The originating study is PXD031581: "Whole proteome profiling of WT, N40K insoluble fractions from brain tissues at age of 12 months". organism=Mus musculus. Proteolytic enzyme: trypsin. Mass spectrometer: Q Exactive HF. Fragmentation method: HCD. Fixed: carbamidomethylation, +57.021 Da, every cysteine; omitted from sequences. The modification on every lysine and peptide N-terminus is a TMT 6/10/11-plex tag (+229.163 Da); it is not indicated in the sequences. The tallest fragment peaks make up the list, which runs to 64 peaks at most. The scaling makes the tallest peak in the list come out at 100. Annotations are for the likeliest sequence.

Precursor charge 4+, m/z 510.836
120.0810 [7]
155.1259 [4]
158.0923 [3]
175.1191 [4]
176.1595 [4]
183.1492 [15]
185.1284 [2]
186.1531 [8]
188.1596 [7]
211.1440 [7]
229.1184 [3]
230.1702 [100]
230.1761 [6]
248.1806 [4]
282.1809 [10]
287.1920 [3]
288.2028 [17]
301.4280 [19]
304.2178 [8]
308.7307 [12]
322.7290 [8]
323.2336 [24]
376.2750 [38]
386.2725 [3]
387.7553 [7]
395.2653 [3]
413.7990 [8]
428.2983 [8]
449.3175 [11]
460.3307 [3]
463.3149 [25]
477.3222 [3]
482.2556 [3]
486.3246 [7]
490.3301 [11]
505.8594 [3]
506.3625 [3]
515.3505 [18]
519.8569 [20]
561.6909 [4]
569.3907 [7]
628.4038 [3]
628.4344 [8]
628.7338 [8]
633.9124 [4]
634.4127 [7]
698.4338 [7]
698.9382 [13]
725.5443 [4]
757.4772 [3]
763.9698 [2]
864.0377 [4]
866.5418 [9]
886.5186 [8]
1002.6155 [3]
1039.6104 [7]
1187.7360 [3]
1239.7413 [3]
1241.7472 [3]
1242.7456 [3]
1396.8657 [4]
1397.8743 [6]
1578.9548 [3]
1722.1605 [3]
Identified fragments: 376.2750 y1 +K | 323.2336 y3++ +IR | 387.7553 y4++ +E | 1002.6155 y6 +VE | 1396.8657 y10 | 698.9382 y10++ | 287.1920 b1 +G | 322.7290 b2++ +K | 463.3149 b5++ +PLA | 519.8569 b6++ +L | 569.3907 b7++ +V | 633.9124 b8++ +E | 698.4338 b9++ +E | 515.3505 y2-NH3 | 628.4344 y3-NH3 | 757.4772 y4-NH3 | 886.5186 y5-NH3 | 282.1809 int PLA | 395.2653 int PLAL | 230.1702 intact tag | 1397.8743 y10 isotope
Ranking:
1. GKPLALVEEIRK (prob. 99%)
Chemical formula: C85[13C]12H169N20[15N]3O23
Calculated mass: 2039.3075 Da
Cleavages seen: 8 of 11
From protein: Cancer-related nucleoside-triphosphatase homolog (Ntpcr, Q9CQA9)
Residues: 149-160
Residues whose order the peaks leave open: P3-A5, I10-R11